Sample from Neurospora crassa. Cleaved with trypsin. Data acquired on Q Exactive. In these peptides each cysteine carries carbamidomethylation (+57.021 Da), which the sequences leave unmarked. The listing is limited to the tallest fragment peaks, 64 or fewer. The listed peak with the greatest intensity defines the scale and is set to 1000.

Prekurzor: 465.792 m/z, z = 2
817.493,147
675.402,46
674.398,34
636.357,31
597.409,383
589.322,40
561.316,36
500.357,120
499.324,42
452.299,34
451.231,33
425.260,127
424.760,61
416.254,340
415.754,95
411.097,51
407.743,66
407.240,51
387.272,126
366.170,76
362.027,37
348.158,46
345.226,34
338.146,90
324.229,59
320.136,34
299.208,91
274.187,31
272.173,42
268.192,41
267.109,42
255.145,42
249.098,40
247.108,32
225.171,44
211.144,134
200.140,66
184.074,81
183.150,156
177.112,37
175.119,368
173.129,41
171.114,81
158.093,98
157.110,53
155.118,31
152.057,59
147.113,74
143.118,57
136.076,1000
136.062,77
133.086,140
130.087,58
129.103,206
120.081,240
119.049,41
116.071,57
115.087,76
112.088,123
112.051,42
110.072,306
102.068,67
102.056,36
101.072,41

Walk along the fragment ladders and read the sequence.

The neutral mass of the precursor (m/z 465.792, 2+) is 929.569 Da.

The y series is read from the C-terminus and starts from water plus a proton (19.018):
y1 175.119: +156.101 = R
y2 274.187: +99.068 = V
y3 387.272: +113.085 = L/I
y4 500.357: +113.085 = L/I
y5 597.409: +97.052 = P
y7 817.493: +220.084 = a gap, perhaps G + Y
Taking the last y ion from MH+ leaves 113.08 = L/I

Result: L[220.084]PLLVR, incomplete where a mass is shown. I and L are not distinguished.

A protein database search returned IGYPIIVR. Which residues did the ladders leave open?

220.084 = GY (calculated 220.085)
Its calculated mass is 929.570 Da, and the precursor gives 929.569.

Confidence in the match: 0.99
Fragment annotation:
m/z 112.088: imm. R-NH3
m/z 136.076: imm. Y
m/z 143.118: a_2
m/z 157.110: y_1-H2O
m/z 158.093: y_1-NH3
m/z 171.114: b_2
m/z 175.119: y_1
m/z 274.187: y_2
m/z 299.208: y_5²⁺
m/z 324.229: internal PII
m/z 387.272: y_3
m/z 500.357: y_4
m/z 597.409: y_5
m/z 817.493: y_7